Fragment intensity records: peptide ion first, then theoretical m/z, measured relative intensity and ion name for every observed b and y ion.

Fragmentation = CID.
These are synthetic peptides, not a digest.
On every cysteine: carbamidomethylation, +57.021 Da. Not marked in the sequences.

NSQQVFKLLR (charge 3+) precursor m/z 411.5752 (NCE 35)
#1 175.119 <0.051> <y1>
#2 202.082 <0.128> <b2>
#3 265.195 <0.128> <y4²⁺>
#4 288.203 <0.154> <y2>
#5 338.729 <0.205> <y5²⁺>
#6 388.263 <0.103> <y6²⁺>
#7 452.292 <0.231> <y7²⁺>
#8 516.322 <1.000> <y8²⁺>
#9 529.382 <0.026> <y4>
#10 557.268 <0.154> <b5>
#11 559.838 <0.410> <y9²⁺>

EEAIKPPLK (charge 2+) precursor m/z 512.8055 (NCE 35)
#1 147.113 <0.020> <y1>
#2 259.092 <0.110> <b2>
#3 260.197 <0.020> <y2>
#4 291.702 <0.020> <y5²⁺>
#5 330.130 <0.170> <b3>
#6 348.244 <0.040> <y6²⁺>
#7 357.250 <0.030> <y3>
#8 383.763 <0.520> <y7²⁺>
#9 439.753 <0.100> <b8²⁺>
#10 443.214 <0.120> <b4>
#11 448.284 <0.200> <y8²⁺>
#12 454.302 <0.790> <y4>
#13 571.309 <0.020> <b5>
#14 582.397 <1.000> <y5>
#15 695.481 <0.320> <y6>
#16 766.519 <0.540> <y7>
#17 878.498 <0.150> <b8>

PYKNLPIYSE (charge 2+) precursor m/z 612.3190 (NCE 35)
#1 235.092 <0.340> <y2>
#2 261.123 <0.140> <b2>
#3 357.203 <0.030> <b6²⁺>
#4 389.218 <0.180> <b3>
#5 398.156 <0.650> <y3>
#6 413.745 <0.030> <b7²⁺>
#7 482.261 <0.100> <y8²⁺>
#8 495.276 <0.400> <b8²⁺>
#9 503.261 <0.130> <b4>
#10 511.240 <0.050> <y4>
#11 538.792 <0.300> <b9²⁺>
#12 563.793 <0.020> <y9²⁺>
#13 616.345 <0.130> <b5>
#14 713.398 <0.110> <b6>
#15 721.377 <0.110> <y6>
#16 826.482 <1.000> <b7>
#17 835.420 <0.070> <y7>
#18 963.515 <0.480> <y8>
#19 989.545 <0.720> <b8>
#20 1076.578 <0.070> <b9>
#21 1126.578 <0.160> <y9>

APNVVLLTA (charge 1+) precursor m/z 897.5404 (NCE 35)
#1 382.208 <0.030> <b4>
#2 481.277 <0.130> <b5>
#3 516.339 <0.010> <y5>
#4 594.361 <0.310> <b6>
#5 707.445 <1.000> <b7>
#6 729.451 <0.020> <y7>
#7 808.493 <0.480> <b8>
#8 826.503 <0.020> <y8>

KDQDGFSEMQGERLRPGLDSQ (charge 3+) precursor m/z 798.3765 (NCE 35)
#1 244.129 <0.020> <b2>
#2 372.188 <0.020> <b3>
#3 487.215 <0.100> <b4>
#4 519.241 <0.010> <y5>
#5 521.294 <0.040> <y9²⁺>
#6 614.326 <0.030> <y11²⁺>
#7 616.294 <0.070> <y6>
#8 678.355 <0.040> <y12²⁺>
#9 691.305 <0.030> <b6>
#10 743.875 <0.230> <y13²⁺>
#11 754.825 <0.020> <b13²⁺>
#12 772.395 <0.040> <y7>
#13 778.337 <0.020> <b7>
#14 808.396 <0.040> <y14²⁺>
#15 851.912 <0.170> <y15²⁺>
#16 885.479 <0.030> <y8>
#17 889.418 <0.070> <b15²⁺>
#18 907.379 <0.040> <b8>
#19 925.447 <0.090> <y16²⁺>
#20 953.957 <1.000> <y17²⁺>
#21 1011.471 <0.290> <y18²⁺>
#22 1022.997 <0.010> <b18²⁺>
#23 1041.580 <0.010> <y9>
#24 1075.500 <0.320> <y19²⁺>
#25 1080.511 <0.120> <b19²⁺>
#26 1124.027 <0.060> <b20²⁺>
#27 1133.014 <0.920> <y20²⁺>
#28 1352.542 <0.020> <b12>

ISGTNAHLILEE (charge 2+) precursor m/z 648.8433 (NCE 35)
#1 201.123 <0.030> <b2>
#2 277.103 <0.110> <y2>
#3 359.193 <0.010> <b4>
#4 390.187 <0.320> <y3>
#5 454.253 <0.040> <b9²⁺>
#6 473.235 <0.020> <b5>
#7 503.271 <0.070> <y4>
#8 510.795 <0.110> <b10²⁺>
#9 520.275 <0.040> <y9²⁺>
#10 544.273 <0.050> <b6>
#11 548.785 <0.120> <y10²⁺>
#12 575.317 <1.000> <b11²⁺>
#13 592.301 <0.130> <y11²⁺>
#14 616.355 <0.120> <y5>
#15 681.331 <0.070> <b7>
#16 753.414 <0.060> <y6>
#17 794.416 <0.140> <b8>
#18 824.451 <0.070> <y7>
#19 907.500 <0.990> <b9>
#20 938.494 <0.060> <y8>
#21 1020.584 <0.880> <b10>
#22 1039.542 <0.020> <y9>
#23 1096.563 <0.120> <y10>
#24 1149.626 <0.250> <b11>
#25 1183.595 <0.060> <y11>